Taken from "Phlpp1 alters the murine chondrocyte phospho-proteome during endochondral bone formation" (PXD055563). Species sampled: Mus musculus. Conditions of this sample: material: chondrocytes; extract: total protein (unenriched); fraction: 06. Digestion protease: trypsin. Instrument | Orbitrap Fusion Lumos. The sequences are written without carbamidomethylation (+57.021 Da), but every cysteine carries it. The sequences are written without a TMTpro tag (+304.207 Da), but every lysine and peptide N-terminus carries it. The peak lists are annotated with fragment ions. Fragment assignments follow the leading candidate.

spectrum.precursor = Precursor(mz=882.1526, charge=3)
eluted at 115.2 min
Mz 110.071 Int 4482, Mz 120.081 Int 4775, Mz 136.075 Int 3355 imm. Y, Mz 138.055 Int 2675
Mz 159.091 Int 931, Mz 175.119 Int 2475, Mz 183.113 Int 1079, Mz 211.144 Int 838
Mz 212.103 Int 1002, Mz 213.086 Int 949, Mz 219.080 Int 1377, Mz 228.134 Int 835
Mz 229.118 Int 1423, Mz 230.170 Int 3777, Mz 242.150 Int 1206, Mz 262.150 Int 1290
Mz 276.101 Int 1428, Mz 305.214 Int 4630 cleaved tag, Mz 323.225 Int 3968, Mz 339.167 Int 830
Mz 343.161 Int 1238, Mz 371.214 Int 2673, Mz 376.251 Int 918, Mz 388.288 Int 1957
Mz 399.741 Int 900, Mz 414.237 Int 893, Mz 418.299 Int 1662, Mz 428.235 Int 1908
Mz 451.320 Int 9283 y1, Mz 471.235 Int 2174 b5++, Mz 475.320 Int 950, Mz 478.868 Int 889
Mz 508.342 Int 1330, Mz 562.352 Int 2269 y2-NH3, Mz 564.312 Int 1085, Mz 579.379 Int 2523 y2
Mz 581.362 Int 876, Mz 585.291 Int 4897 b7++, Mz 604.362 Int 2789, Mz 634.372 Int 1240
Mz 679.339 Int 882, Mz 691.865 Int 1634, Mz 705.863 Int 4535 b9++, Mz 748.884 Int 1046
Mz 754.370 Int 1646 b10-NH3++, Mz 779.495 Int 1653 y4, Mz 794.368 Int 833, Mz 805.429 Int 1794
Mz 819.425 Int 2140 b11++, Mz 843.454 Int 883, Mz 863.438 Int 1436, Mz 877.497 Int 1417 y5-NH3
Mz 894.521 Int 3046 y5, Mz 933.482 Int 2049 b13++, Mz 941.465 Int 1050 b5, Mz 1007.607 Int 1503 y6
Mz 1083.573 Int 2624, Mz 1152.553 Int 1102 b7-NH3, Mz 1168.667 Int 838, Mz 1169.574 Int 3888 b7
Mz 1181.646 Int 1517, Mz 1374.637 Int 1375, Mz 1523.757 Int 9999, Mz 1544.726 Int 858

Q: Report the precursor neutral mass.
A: From (m/z − 1.00728) × 3 we get 2643.436 Da.

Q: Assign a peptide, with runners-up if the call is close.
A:
1. SYRDDIDLQNLIDSLQK (99%)

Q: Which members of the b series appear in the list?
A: b5, b7, b9, b11 and b13.